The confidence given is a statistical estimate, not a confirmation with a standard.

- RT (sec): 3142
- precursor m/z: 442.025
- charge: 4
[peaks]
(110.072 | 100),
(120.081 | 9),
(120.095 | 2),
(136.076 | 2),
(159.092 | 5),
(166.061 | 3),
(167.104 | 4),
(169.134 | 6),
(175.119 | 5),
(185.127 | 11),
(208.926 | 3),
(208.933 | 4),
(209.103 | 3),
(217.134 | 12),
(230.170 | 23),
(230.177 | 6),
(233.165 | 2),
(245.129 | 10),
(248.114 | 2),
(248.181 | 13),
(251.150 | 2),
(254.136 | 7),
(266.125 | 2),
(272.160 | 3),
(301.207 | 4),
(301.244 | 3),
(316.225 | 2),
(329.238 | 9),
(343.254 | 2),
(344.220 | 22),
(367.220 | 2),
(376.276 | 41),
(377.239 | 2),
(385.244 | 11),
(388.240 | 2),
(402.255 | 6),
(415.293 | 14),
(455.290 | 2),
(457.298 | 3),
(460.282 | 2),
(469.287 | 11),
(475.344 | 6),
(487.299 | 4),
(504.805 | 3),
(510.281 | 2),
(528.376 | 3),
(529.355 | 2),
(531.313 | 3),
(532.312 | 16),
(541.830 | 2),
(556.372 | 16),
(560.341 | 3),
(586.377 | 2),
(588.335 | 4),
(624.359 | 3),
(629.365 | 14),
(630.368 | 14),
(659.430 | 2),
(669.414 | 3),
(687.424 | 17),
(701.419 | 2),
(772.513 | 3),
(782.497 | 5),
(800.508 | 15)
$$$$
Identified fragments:
y1	376.276
y2	475.344
b1	329.238
b3	529.355
b4	586.377
b5	687.424
b6	800.508
b7(2+)	469.287
b8(2+)	504.805
b5-H2O	669.414
b6-H2O	782.497
b7-H2O(2+)	460.282
b10-H2O(2+)	588.335
a1	301.244
a5	659.430
a6	772.513
HA internal	209.103
IH internal	251.150
HAG internal	266.125
GTI internal	272.160
imm. H	110.072
intact tag	230.170
Likeliest peptide: (+229.16)-VLSGTIHAGQPVK(+229.16) (99%)
Modifications: a TMT 6/10/11-plex tag on the N-terminus and a TMT 6/10/11-plex tag on K13
Molecular formula: C74[13C]8H139N19[15N]2O21
Calculated mass: 1764.0663 Da
Bonds covered: 9 of 12
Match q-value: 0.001
Order not shown by the fragments: L2-S3, G9-P11

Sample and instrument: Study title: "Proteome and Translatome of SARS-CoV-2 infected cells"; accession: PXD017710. Species: Homo sapiens. Sample conditions: run type: fraction series; material: cells; fraction: 8. Enzyme: trypsin. Mass spectrometer: Q Exactive HF. Fragmentation method: HCD.